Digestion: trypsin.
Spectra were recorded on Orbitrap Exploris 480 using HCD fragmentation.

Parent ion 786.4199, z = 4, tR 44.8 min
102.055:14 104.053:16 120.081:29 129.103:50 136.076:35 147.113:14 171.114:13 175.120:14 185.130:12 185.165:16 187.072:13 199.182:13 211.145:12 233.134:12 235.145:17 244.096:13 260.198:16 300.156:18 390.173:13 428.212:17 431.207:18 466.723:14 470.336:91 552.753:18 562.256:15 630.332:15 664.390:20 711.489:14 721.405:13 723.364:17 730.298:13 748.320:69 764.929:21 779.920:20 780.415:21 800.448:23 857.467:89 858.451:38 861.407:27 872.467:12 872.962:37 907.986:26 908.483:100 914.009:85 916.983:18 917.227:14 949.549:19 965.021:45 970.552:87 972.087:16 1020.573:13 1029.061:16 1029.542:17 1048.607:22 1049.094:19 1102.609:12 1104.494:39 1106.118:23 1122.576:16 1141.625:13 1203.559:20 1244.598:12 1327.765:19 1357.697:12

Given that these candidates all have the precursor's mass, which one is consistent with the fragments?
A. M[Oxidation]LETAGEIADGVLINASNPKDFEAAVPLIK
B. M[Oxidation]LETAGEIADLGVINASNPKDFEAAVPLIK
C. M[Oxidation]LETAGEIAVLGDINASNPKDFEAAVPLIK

Answer: A

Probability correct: 99%
Peak identities: y4 470.336, y16++ 857.467, y18++ 970.552, y17++ 914.009, b7 748.320, y1-H2O 129.103, b11 1104.494, F immonium 120.081, b8 861.407, y21++ 1106.118, y15++ 800.448, y20++ 1048.607, y14++ 764.929, y12++ 664.390, b12 1203.559, y12 1327.765, internal GEI 300.156, y2 260.198, M immonium 104.053, b5 562.256, E immonium 102.055, y7 711.489, y1 147.113, b7-H2O 730.298, y13++ 721.405, internal AV 171.114, b3 390.173, y22++ 1141.625, internal GE 187.072, internal ADG 244.096, internal PL 211.145, internal IA 185.130, y10 1102.609, a2 233.134